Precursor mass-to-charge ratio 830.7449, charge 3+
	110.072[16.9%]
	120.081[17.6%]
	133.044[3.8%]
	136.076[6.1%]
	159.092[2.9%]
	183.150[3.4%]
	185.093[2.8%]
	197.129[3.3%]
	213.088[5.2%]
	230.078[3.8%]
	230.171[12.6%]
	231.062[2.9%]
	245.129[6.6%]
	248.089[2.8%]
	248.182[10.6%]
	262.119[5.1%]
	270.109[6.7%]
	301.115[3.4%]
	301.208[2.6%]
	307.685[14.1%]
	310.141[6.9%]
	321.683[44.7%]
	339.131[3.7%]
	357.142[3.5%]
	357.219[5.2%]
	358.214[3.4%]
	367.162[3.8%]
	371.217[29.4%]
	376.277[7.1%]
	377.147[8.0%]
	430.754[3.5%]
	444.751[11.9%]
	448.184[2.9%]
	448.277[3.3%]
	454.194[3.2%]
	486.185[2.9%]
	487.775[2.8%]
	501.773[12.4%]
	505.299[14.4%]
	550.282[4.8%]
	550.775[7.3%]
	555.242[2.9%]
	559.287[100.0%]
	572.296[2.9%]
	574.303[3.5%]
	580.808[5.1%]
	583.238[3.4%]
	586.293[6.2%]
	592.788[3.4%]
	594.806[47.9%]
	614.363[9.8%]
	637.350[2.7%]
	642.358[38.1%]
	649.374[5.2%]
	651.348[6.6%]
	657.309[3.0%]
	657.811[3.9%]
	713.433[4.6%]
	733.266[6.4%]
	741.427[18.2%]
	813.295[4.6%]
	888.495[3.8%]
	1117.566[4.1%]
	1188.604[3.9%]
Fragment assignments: b8^2 = 559.287 | b9^2 = 594.806 | b4^2 = 321.683 | b4 = 642.358 | b5^2 = 371.217 | b5 = 741.427 | immonium F = 120.081 | immonium H = 110.072 | b3 = 505.299 | tag ion = 230.171 | b7^2 = 501.773 | b6^2 = 444.751 | a4 = 614.363 | internal FND = 377.147 | b8-NH3^2 = 550.775 | internal PPN(+0.98) = 310.141 | internal PN(+0.98)G = 270.109 | b10^2 = 651.348 | y7 = 733.266 | b9-NH3^2 = 586.293 | internal PN(+0.98) = 213.088 | internal FN = 262.119 | b8-H2O^2 = 550.282 | a5 = 713.433 | y8-NH3 = 813.295 | b8 = 1117.566 | b9 = 1188.604 | b6 = 888.495 | y2-H2O = 230.078 | internal PPN(+0.98)G = 367.162 | internal PN(+0.98)GS = 357.142 | internal FLP = 358.214 | internal PPN(+0.98)GSE = 583.238 | internal NDA = 301.115 | b2 = 448.277 | internal PPN(+0.98)GS = 454.194 | internal FNDA = 448.184 | y2-NH3 = 231.062 | internal PN(+0.98)GSE = 486.185 | internal PN(+0.98)-CO = 185.093 | y2 = 248.089 | b1 = 301.208
Sequence: (+229.16)-AFGHVFNDALVFLPPN(+0.98)GSEND
Estimated confidence: 0.98
Other contenders: -
Modified residues: a TMT 6/10/11-plex tag on the N-terminus and deamidation on N16; Chemical formula: C111[13C]4H165N26[15N]O35; Theoretical neutral mass: 2489.2066 Da; Error: +2.5 ppm; Species: Mus musculus

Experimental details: Taxonomy: Mus musculus. The study examines signaling changes underlying beta-cell dysfunction in obese diabetic db/db mice and their recovery toward a normal phenotype when moved from a hyperglycemic to a euglycemic environment. Pancreatic islets from db/db and wild-type mice were profiled by TMT-based quantitative phosphoproteomics and sialylated N-glycopeptide proteomics.